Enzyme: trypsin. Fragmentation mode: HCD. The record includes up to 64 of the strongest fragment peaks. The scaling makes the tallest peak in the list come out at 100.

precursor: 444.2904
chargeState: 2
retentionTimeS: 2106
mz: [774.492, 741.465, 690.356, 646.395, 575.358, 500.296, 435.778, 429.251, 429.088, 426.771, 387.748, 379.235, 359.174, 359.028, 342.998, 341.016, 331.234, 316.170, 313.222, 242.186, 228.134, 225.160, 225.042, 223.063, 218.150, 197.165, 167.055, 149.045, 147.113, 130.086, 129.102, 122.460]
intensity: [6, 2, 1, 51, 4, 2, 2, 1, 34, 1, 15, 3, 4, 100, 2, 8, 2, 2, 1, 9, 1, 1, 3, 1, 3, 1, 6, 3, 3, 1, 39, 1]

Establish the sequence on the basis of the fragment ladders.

The precursor at m/z 444.2904, charge 2+, has a neutral mass of 886.566 Da.

y ladder, starting at 19.018 for water plus a proton, read from the C-terminus:
y1 147.113: +128.095 = K
y2 218.150: +71.037 = A
y3 331.234: +113.084 = L/I
y5 575.358: +244.124 = a gap consistent with F + P, or L/I + M
y6 646.395: +71.037 = A
y7 774.492: +128.097 = K
Delta (MH+ - last y): 113.08 = L/I

We read the b series from the N-terminus, starting from a proton (1.007):
b2 242.186: +241.179 = a gap consistent with K + L/I
b3 313.222: +71.036 = A
b(n) 741.465: +428.243 = a gap, left open
From the last b ion to the whole peptide (MH+, less water): 128.10 = K

What the steps support is LKA[244.124]LAK; they leave the rest open. L stands for leucine or isoleucine, which have the same mass.

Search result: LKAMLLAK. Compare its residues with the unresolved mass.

ML accounts for the 244.124 gap (calc. 244.125).
Whole peptide: calculated 886.567 Da, measured 886.566.

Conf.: very strong
Fragment matches: y1-H2O = 129.102, y1-NH3 = 130.086, y1 = 147.113, y2 = 218.150, b2-NH3 = 225.160, b2 = 242.186, b3 = 313.222, internal AML = 316.170, y3 = 331.234, y7-NH3++ = 379.235, y7++ = 387.748, internal AMLL = 429.251, precursor-NH3++ = 435.778, y5 = 575.358, y6 = 646.395, b7 = 741.465, y7 = 774.492